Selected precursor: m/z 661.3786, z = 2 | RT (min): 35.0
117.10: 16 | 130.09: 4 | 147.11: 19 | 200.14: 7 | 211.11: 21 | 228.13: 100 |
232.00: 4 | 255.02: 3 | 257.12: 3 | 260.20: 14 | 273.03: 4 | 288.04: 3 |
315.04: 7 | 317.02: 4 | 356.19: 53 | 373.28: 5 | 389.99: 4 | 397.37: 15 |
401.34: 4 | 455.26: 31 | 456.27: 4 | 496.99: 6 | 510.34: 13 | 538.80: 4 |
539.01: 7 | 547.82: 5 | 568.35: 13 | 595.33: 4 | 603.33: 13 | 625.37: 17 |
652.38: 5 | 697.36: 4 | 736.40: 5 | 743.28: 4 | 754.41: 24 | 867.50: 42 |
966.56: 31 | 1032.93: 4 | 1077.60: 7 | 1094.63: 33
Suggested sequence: VQQVIEN[Deamidated]HILK
Chance of being right: 0.99
Modifications: deamidation on N7
Molecular formula: C59H100N16O18
Share of listed intensity explained: 83%
Bonds covered: 9 of 10
Protein match: DNA-binding protein RFXANK (RFXANK, O14593)
Ion assignments:
117.10: 16 "unknown" | 130.09: 4 "y1-NH3" | 147.11: 19 "y1" | 200.14: 7 "a2" | 211.11: 21 "b2-NH3" | 228.13: 100 "b2" |
232.00: 4 "unknown" | 255.02: 3 "unknown" | 257.12: 3 "QQ internal" | 260.20: 14 "y2" | 273.03: 4 "unknown" | 288.04: 3 "unknown" |
315.04: 7 "unknown" | 317.02: 4 "unknown" | 356.19: 53 "b3" | 373.28: 5 "y3" | 389.99: 4 "unknown" | 397.37: 15 "unknown" |
401.34: 4 "unknown" | 455.26: 31 "b4" | 456.27: 4 "unknown" | 496.99: 6 "unknown" | 510.34: 13 "y4" | 538.80: 4 "y9-H2O++" |
539.01: 7 "unknown" | 547.82: 5 "y9++" | 568.35: 13 "b5" | 595.33: 4 "unknown" | 603.33: 13 "y10-NH3++" | 625.37: 17 "y5" |
652.38: 5 "prec-H2O++" | 697.36: 4 "unknown" | 736.40: 5 "y6-H2O" | 743.28: 4 "unknown" | 754.41: 24 "y6" | 867.50: 42 "y7" |
966.56: 31 "y8" | 1032.93: 4 "unknown" | 1077.60: 7 "y9-NH3" | 1094.63: 33 "y9"

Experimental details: Sample source (organism): Homo sapiens. Protein digestion was performed with trypsin. The fragments were produced by HCD.